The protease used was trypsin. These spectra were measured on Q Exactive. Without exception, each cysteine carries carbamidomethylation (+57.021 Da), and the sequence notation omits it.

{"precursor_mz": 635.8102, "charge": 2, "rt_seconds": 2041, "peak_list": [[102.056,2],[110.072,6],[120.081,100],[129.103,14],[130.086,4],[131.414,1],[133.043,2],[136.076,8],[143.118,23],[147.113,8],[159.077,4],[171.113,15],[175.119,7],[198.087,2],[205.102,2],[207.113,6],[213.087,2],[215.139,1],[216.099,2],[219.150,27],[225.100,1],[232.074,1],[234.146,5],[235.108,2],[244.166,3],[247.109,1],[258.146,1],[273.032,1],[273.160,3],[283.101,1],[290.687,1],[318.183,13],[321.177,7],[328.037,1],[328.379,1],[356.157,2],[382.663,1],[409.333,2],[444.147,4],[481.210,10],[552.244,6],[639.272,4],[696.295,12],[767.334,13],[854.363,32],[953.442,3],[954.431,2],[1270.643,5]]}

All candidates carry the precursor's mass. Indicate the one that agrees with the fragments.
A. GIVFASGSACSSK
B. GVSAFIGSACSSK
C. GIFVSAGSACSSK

Best fit: C
Count the b and y ions that match: 9 for A, 7 for B and 12 for C.

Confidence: 99%
Fragment annotation: imm. F (120.081) | y1-18 (129.103) | y1-17 (130.086) | imm. C(cam) (133.043) | a2 (143.118) | y1 (147.113) | SA internal (159.077) | b2 (171.113) | SAG-18 internal (198.087) | SAG internal (216.099) | AC internal (232.074) | y2 (234.146) | VSA internal (258.146) | b3 (318.183) | y3 (321.177) | y4 (481.210) | y5 (552.244) | y6 (639.272) | y7 (696.295) | y8 (767.334) | y9 (854.363) | y10 (953.442)